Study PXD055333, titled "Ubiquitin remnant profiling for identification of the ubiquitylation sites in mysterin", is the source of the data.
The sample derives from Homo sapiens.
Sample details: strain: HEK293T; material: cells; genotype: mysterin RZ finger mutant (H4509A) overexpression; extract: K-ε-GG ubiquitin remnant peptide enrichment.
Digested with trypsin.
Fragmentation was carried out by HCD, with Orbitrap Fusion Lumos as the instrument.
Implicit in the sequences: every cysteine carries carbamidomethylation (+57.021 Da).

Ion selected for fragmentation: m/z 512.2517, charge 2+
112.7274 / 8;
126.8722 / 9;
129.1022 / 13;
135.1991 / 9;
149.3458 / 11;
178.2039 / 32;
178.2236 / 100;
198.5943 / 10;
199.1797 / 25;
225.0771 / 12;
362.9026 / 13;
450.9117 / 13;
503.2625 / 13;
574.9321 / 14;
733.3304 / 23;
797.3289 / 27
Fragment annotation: 199.1797: a2, 503.2625: b4, 733.3304: y6-CH4SO, 797.3289: y6
Candidate sequences:
1. IIM(+15.99)EQSMR (50%)
2. IIMEQSM(+15.99)R (40%)
Same sequence; the site is what is uncertain.
Protein match: E3 ubiquitin-protein ligase RNF213 (RNF213, Q63HN8)
Residues: 1780-1787
Measured neutral mass: 1022.489 Da